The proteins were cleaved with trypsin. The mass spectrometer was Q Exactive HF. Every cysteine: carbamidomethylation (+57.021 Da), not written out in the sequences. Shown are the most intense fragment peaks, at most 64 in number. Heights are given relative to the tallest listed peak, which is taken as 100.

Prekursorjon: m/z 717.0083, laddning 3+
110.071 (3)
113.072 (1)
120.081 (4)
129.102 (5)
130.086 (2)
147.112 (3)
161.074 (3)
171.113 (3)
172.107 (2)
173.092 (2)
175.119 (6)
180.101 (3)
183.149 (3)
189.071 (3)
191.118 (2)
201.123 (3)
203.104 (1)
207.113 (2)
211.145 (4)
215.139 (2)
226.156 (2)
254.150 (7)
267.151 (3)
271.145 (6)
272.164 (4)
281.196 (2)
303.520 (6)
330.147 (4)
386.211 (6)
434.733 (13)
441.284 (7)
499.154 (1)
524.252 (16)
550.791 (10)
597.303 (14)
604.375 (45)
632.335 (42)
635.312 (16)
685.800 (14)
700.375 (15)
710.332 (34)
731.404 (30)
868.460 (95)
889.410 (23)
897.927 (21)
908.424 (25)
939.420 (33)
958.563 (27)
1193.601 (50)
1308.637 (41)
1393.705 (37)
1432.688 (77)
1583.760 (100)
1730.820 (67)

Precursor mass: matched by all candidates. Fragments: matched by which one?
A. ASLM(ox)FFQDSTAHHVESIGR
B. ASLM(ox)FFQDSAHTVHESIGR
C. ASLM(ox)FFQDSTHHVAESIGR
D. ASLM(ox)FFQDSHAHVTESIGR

C

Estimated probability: 99%
Fragment assignments:
| m/z | ion |
|---|---|
| 175.12 | y1 +R |
| 632.34 | y6 |
| 731.40 | y7 +V |
| 868.46 | y8 +H |
| 434.73 | y8 2+ |
| 1193.60 | y11 +STH |
| 597.30 | y11 2+ |
| 1308.64 | y12 +D |
| 1583.76 | y14 +FQ |
| 1730.82 | y15 +F |
| 939.42 | y16 2+ +M(ox) |
| 272.16 | b3 +ASL |
| 710.33 | y13-NH3 2+ |
| 254.15 | b3-H2O |
| 171.11 | VA internal |
| 201.12 | SL internal |
| 110.07 | Imm-H |
| 120.08 | Imm-F |